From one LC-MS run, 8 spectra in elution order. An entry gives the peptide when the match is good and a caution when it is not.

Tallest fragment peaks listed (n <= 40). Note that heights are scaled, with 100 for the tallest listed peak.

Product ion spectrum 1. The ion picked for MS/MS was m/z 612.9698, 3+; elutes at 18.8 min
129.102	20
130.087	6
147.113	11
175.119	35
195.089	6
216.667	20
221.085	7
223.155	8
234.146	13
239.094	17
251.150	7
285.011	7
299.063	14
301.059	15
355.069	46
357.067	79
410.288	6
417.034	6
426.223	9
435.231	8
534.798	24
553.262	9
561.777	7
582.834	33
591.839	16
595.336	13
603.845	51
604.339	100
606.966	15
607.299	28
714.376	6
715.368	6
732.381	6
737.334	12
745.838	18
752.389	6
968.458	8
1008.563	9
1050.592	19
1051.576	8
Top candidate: QGGRGPGAASEHQQEISK (confidence 90%)
Peak identities:
129.102	20	y1-H2O
130.087	6	y1-NH3
147.113	11	y1
175.119	35	unknown
195.089	6	unknown
216.667	20	unknown
221.085	7	unknown
223.155	8	unknown
234.146	13	y2
239.094	17	unknown
251.150	7	unknown
285.011	7	unknown
299.063	14	unknown
301.059	15	unknown
355.069	46	unknown
357.067	79	unknown
410.288	6	unknown
417.034	6	unknown
426.223	9	y7-H2O 2+
435.231	8	y7 2+
534.798	24	unknown
553.262	9	b12 2+
561.777	7	unknown
582.834	33	unknown
591.839	16	unknown
595.336	13	unknown
603.845	51	unknown
604.339	100	y5
606.966	15	parent-H2O 3+
607.299	28	parent-NH3 3+
714.376	6	y6-H2O
715.368	6	y6-NH3
732.381	6	y6
737.334	12	b15-NH3 2+
745.838	18	b15 2+
752.389	6	b9
968.458	8	b11
1008.563	9	unknown
1050.592	19	unknown
1051.576	8	unknown

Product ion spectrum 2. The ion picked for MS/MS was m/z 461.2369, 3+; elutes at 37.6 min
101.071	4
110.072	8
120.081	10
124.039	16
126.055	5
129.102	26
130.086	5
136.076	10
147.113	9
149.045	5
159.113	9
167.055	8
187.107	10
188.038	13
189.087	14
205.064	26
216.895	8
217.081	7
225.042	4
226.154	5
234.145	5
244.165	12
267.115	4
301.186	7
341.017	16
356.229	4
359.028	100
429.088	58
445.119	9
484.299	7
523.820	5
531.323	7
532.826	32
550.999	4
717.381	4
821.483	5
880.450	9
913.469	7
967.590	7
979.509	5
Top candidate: SESVVYADIRKD (confidence 90%)
Peak identities:
101.071	4	unknown
110.072	8	unknown
120.081	10	unknown
124.039	16	unknown
126.055	5	unknown
129.102	26	unknown
130.086	5	unknown
136.076	10	Y immonium
147.113	9	unknown
149.045	5	unknown
159.113	9	unknown
167.055	8	unknown
187.107	10	unknown
188.038	13	unknown
189.087	14	a2
205.064	26	unknown
216.895	8	unknown
217.081	7	b2
225.042	4	unknown
226.154	5	unknown
234.145	5	unknown
244.165	12	unknown
267.115	4	unknown
301.186	7	unknown
341.017	16	unknown
356.229	4	unknown
359.028	100	unknown
429.088	58	unknown
445.119	9	unknown
484.299	7	unknown
523.820	5	unknown
531.323	7	y4
532.826	32	unknown
550.999	4	unknown
717.381	4	y6
821.483	5	unknown
880.450	9	y7
913.469	7	unknown
967.590	7	unknown
979.509	5	y8

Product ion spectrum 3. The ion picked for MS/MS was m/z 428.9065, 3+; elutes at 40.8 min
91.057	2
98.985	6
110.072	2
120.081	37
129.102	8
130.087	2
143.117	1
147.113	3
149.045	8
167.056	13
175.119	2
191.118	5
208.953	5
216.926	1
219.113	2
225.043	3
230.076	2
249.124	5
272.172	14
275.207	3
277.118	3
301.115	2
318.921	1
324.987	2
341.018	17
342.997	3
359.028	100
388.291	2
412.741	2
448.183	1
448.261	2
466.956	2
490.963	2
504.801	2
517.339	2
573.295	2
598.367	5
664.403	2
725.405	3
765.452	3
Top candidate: FELAVDAVHRK (confidence 99%)
Peak identities:
91.057	2	unknown
98.985	6	unknown
110.072	2	H immonium
120.081	37	F immonium
129.102	8	y1-H2O
130.087	2	y1-NH3
143.117	1	unknown
147.113	3	y1
149.045	8	unknown
167.056	13	unknown
175.119	2	unknown
191.118	5	unknown
208.953	5	unknown
216.926	1	unknown
219.113	2	unknown
225.043	3	unknown
230.076	2	unknown
249.124	5	a2
272.172	14	unknown
275.207	3	unknown
277.118	3	b2
301.115	2	unknown
318.921	1	unknown
324.987	2	unknown
341.018	17	unknown
342.997	3	unknown
359.028	100	unknown
388.291	2	unknown
412.741	2	y7 2+
448.183	1	unknown
448.261	2	y8 2+
466.956	2	unknown
490.963	2	unknown
504.801	2	y9 2+
517.339	2	unknown
573.295	2	unknown
598.367	5	unknown
664.403	2	unknown
725.405	3	y6
765.452	3	unknown

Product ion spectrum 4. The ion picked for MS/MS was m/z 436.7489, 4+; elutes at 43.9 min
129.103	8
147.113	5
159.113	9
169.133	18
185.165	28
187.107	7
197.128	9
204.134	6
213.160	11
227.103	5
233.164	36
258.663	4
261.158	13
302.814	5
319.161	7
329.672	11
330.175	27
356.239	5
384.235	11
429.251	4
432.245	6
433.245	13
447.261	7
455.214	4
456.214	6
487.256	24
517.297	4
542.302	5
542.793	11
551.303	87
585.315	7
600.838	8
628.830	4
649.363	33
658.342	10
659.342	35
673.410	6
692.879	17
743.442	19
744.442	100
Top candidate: FIVSPVPESRLRESK (confidence 90%)
Peak identities:
129.103	8	y1-H2O
147.113	5	y1
159.113	9	unknown
169.133	18	unknown
185.165	28	unknown
187.107	7	unknown
197.128	9	unknown
204.134	6	unknown
213.160	11	unknown
227.103	5	unknown
233.164	36	a2
258.663	4	unknown
261.158	13	b2
302.814	5	unknown
319.161	7	unknown
329.672	11	unknown
330.175	27	unknown
356.239	5	unknown
384.235	11	unknown
429.251	4	b4-H2O
432.245	6	parent-H2O 4+
433.245	13	y11 3+
447.261	7	b4
455.214	4	unknown
456.214	6	unknown
487.256	24	unknown
517.297	4	unknown
542.302	5	y9-H2O 2+
542.793	11	y9-NH3 2+
551.303	87	y9 2+
585.315	7	unknown
600.838	8	y10 2+
628.830	4	unknown
649.363	33	y11 2+
658.342	10	unknown
659.342	35	unknown
673.410	6	unknown
692.879	17	y12 2+
743.442	19	unknown
744.442	100	unknown

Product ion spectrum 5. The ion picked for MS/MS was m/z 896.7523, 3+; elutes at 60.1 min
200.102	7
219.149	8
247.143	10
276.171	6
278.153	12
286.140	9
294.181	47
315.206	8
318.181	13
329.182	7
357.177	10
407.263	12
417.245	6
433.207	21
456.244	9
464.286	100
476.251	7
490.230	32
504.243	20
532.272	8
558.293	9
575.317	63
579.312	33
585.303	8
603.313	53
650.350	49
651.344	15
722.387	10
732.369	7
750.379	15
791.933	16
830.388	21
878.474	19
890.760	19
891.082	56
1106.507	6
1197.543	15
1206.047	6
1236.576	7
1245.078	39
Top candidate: QAPEEEEEREEEQLNRTLAEMK (confidence 60%)
Peak identities:
200.102	7	b2
219.149	8	unknown
247.143	10	unknown
276.171	6	unknown
278.153	12	y2
286.140	9	unknown
294.181	47	unknown
315.206	8	unknown
318.181	13	unknown
329.182	7	unknown
357.177	10	unknown
407.263	12	unknown
417.245	6	unknown
433.207	21	unknown
456.244	9	unknown
464.286	100	unknown
476.251	7	unknown
490.230	32	unknown
504.243	20	unknown
532.272	8	unknown
558.293	9	unknown
575.317	63	unknown
579.312	33	unknown
585.303	8	unknown
603.313	53	unknown
650.350	49	unknown
651.344	15	unknown
722.387	10	unknown
732.369	7	unknown
750.379	15	unknown
791.933	16	unknown
830.388	21	y20 3+
878.474	19	unknown
890.760	19	parent-H2O 3+
891.082	56	parent-NH3 3+
1106.507	6	unknown
1197.543	15	b20-NH3 2+
1206.047	6	b20 2+
1236.576	7	y20-NH3 2+
1245.078	39	y20 2+

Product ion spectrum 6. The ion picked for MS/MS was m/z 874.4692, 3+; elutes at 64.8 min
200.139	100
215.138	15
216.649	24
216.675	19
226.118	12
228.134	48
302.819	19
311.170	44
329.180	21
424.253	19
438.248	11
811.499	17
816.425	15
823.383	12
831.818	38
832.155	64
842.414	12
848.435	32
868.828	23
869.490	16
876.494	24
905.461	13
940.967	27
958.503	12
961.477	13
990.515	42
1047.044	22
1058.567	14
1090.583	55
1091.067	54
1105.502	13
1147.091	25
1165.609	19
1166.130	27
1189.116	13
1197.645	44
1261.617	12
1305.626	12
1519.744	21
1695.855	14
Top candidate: NITLSLVANPSHLEAADPVVM(ox)GKTK (confidence 90%)
Peak identities:
200.139	100	a2
215.138	15	internal IT
216.649	24	unknown
216.675	19	unknown
226.118	12	unknown
228.134	48	b2
302.819	19	unknown
311.170	44	b3-H2O
329.180	21	b3
424.253	19	b4-H2O
438.248	11	y8 2+
811.499	17	y8-CH4SO
816.425	15	b16 2+
823.383	12	unknown
831.818	38	unknown
832.155	64	unknown
842.414	12	unknown
848.435	32	y16 2+
868.828	23	unknown
869.490	16	unknown
876.494	24	unknown
905.461	13	y17 2+
940.967	27	y18 2+
958.503	12	unknown
961.477	13	unknown
990.515	42	y9
1047.044	22	y20 2+
1058.567	14	y21-CH4SO 2+
1090.583	55	y21 2+
1091.067	54	unknown
1105.502	13	unknown
1147.091	25	y22 2+
1165.609	19	unknown
1166.130	27	unknown
1189.116	13	y23-NH3 2+
1197.645	44	y23 2+
1261.617	12	y12
1305.626	12	unknown
1519.744	21	unknown
1695.855	14	y16

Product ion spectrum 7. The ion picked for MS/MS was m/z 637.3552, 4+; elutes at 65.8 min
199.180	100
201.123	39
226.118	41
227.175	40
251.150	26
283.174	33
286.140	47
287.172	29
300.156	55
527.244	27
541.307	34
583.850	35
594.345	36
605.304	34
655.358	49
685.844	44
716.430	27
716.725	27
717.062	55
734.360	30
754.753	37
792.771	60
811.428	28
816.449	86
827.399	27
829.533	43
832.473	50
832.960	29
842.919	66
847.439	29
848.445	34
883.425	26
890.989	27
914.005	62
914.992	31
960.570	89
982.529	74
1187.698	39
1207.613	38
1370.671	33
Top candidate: VADIALHYANKYNIMLVRLNSK (confidence 99%)
Peak identities:
199.180	100	unknown
201.123	39	unknown
226.118	41	unknown
227.175	40	unknown
251.150	26	internal LH
283.174	33	unknown
286.140	47	b3
287.172	29	unknown
300.156	55	internal ADI
527.244	27	unknown
541.307	34	unknown
583.850	35	unknown
594.345	36	unknown
605.304	34	unknown
655.358	49	y16 3+
685.844	44	unknown
716.430	27	unknown
716.725	27	y18 3+
717.062	55	y18 3+ isotope
734.360	30	unknown
754.753	37	unknown
792.771	60	y20 3+
811.428	28	unknown
816.449	86	y21 3+
827.399	27	unknown
829.533	43	y7
832.473	50	y14 2+
832.960	29	unknown
842.919	66	unknown
847.439	29	unknown
848.445	34	unknown
883.425	26	unknown
890.989	27	unknown
914.005	62	y15 2+
914.992	31	unknown
960.570	89	y8
982.529	74	y16 2+
1187.698	39	y10
1207.613	38	unknown
1370.671	33	unknown

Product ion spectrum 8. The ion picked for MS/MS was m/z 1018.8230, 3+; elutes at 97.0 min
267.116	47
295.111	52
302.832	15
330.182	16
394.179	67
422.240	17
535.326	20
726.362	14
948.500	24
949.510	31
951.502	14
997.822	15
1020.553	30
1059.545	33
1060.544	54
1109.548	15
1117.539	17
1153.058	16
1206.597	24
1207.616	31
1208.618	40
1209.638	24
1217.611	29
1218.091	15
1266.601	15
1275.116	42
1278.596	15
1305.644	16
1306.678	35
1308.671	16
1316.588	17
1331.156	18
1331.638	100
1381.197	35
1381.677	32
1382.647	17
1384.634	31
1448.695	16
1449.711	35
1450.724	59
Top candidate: M(ox)FVLDEADEMLSRGFKDQIYDIFQK (confidence 60%)
Peak identities:
267.116	47	a2
295.111	52	b2
302.832	15	unknown
330.182	16	b3-CH4SO
394.179	67	b3
422.240	17	y3
535.326	20	y4
726.362	14	unknown
948.500	24	unknown
949.510	31	unknown
951.502	14	unknown
997.822	15	unknown
1020.553	30	unknown
1059.545	33	y17 2+
1060.544	54	unknown
1109.548	15	unknown
1117.539	17	unknown
1153.058	16	unknown
1206.597	24	unknown
1207.616	31	unknown
1208.618	40	unknown
1209.638	24	unknown
1217.611	29	unknown
1218.091	15	unknown
1266.601	15	unknown
1275.116	42	unknown
1278.596	15	unknown
1305.644	16	unknown
1306.678	35	unknown
1308.671	16	unknown
1316.588	17	unknown
1331.156	18	y22 2+
1331.638	100	unknown
1381.197	35	unknown
1381.677	32	unknown
1382.647	17	unknown
1384.634	31	unknown
1448.695	16	unknown
1449.711	35	unknown
1450.724	59	unknown

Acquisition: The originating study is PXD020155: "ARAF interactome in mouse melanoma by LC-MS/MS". The sample originates from Mus musculus. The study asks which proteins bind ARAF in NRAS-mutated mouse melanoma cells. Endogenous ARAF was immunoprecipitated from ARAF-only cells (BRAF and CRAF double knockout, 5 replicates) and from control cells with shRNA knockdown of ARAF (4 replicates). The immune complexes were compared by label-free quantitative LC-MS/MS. Protease: trypsin. Peptides were fragmented with HCD and the spectra were recorded on Q Exactive HF-X.